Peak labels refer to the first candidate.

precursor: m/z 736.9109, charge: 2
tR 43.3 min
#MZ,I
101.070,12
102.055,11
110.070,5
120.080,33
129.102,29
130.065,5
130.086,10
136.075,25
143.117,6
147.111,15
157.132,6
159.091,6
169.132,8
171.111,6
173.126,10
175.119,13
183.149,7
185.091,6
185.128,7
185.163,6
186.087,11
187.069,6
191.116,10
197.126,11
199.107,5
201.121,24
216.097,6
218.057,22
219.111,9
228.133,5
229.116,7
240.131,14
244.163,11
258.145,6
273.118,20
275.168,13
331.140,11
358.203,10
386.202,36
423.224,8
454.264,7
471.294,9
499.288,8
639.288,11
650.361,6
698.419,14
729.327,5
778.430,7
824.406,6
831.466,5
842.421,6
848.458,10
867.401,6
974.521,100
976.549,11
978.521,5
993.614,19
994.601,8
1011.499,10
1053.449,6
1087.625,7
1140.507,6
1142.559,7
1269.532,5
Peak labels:
175.12  y(1)
650.36  y(6)
1087.63  y(10)
201.12  b(2)
258.15  b(3)
386.20  b(4)
499.29  b(5)
240.13  b(3)-H2O
173.13  a(2)
471.29  a(5)
273.12  SGQ internal
101.07  Imm-Q
120.08  Imm-F
First choice: LSGQIPVQFSALGR
Estimated probability: 99%
Also possible: none
Modified residues: none; Calculated monoisotopic mass: 1471.8147 Da; Precursor mass error: -5.1 ppm; Explained intensity: 26%; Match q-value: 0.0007; Precursor neutral mass: 1471.807 Da; Stretches of unproven order: L1-S2, P6-Q8, F9-G13

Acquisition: This sample is of Arabidopsis thaliana origin. The study asks how heat stress changes the nuclear proteome of Arabidopsis seedlings. Nuclei were isolated from 15-day-old Col-0 seedlings at 22 °C, after 37 °C for 4 h or 24 h, and after 24 h recovery at 22 °C, with three biological replicates each, and analysed by label-free quantification. Sample conditions: strain: Col-0; material: seedling nuclei; time: 15-day-old seedlings; medium: MS medium with 1% sucrose; extract: nuclear protein extract. The proteins had been digested by trypsin. Instrument = Q Exactive Plus.